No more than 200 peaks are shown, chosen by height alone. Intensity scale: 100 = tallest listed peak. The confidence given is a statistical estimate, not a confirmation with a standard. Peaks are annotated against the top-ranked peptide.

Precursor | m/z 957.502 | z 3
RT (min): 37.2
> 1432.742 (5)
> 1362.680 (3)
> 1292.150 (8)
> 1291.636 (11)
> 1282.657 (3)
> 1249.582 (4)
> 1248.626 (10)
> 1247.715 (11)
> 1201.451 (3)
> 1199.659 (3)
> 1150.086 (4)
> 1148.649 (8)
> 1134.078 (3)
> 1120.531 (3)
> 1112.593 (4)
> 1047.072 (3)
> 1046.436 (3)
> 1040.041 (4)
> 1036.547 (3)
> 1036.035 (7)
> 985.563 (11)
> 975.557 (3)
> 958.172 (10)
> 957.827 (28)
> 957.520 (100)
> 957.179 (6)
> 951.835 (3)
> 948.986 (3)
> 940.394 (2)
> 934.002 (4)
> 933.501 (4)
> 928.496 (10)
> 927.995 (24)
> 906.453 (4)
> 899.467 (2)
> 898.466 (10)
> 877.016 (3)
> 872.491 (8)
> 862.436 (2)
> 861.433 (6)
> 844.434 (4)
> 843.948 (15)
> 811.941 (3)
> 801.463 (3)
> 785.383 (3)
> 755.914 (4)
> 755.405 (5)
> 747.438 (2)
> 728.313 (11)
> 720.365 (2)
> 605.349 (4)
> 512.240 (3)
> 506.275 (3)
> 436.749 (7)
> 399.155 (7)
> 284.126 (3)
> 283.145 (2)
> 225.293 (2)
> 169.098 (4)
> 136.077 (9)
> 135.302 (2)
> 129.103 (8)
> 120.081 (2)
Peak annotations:
| m/z | ion |
|---|---|
| 136.077 | imm(Y) |
| 506.275 | y4 |
| 605.349 | y5 |
| 720.365 | y6 |
| 755.405 | b14²⁺ |
| 785.383 | b7 |
| 811.941 | b15²⁺ |
| 898.466 | b8 |
| 899.467 | b8 iso1 |
| 906.453 | y7 |
| 933.501 | b18²⁺ |
| 934.002 | b18²⁺ iso1 |
| 951.835 | p-NH3³⁺ |
| 1120.531 | y9 |
| 1248.626 | y11 |
| 1432.742 | y13 |
Sequence: AEEARDILPESVKALGADVWDVPAYR
Estimated probability: 90%
Modifications: none
Chemical formula: C128H200N34O41
Intensity explained: 16%
From protein: uroporphyrinogen-III C-methyltransferase (DEACI_2418, A0A8S0X5L2)
Precursor neutral mass: 2869.484 Da
Residues the ladder does not order: A1-I7, P9-K13, G16-A17, P23-R26

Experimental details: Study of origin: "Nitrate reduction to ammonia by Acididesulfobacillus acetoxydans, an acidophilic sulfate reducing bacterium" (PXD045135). Taxonomy: Acididesulfobacillus acetoxydans. Conditions of this sample: strain: DSM 29876; material: cells; medium: anoxic basal medium with glycerol and yeast extract; time: mid-exponential phase; treatment: sulfate as electron acceptor (20 mM sulfate). The digesting enzyme was trypsin. Instrument: Orbitrap Exploris 480, HCD.